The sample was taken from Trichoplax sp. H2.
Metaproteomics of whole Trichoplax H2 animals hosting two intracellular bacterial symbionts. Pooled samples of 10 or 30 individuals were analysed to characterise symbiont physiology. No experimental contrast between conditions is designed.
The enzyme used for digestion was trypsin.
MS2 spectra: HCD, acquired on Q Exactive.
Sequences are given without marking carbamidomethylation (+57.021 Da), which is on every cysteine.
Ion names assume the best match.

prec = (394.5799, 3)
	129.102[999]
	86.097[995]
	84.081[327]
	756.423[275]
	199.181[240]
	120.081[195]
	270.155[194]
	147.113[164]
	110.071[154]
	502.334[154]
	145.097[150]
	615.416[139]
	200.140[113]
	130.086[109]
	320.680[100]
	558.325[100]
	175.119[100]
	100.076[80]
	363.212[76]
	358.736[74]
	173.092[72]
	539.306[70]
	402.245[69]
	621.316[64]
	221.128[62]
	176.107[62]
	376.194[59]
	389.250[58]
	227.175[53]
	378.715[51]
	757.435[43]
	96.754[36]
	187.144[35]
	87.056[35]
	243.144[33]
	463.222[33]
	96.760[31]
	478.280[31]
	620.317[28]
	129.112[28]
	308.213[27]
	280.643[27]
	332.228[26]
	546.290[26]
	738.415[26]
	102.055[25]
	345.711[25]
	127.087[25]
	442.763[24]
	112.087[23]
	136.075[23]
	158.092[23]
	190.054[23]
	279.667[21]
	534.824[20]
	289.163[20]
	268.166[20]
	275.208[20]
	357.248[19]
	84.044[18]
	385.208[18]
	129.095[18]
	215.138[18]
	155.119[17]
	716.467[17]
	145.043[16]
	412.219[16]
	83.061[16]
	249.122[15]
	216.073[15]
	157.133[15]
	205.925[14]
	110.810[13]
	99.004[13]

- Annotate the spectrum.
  {"y(1)-18": 129.10, "L/I immonium": 86.10, "K-17 immonium": 84.08, "y(7)": 756.42, "a(2)": 199.18, "y(1)": 147.11, "y(1)-17": 130.09, "y(5)": 558.33, "b(2)": 227.18, "y(7)^2": 378.72, "y(9)^2": 478.28, "y(3)": 332.23, "y(7)-18": 738.42, "E immonium": 102.06, "y(8)^2": 442.76, "y(5)^2": 279.67, "y(10)^2": 534.82, "y(2)": 275.21, "E-18 immonium": 84.04, "internal-PEGK": 412.22}

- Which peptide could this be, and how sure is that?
  LLAKPTPEGKK (confident, 99%)

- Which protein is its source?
  NADPH--cytochrome P450 reductase (TRIADDRAFT_63169, B3RJK4, Trichoplax adhaerens), residues 396 to 406.

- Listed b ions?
  b2.

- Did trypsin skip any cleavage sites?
  The sequence shows 1: after K10.

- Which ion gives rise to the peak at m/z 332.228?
  m/z: 332.228 | Ion: y(3) | Description: the last 3 residues (GKK), charge 1+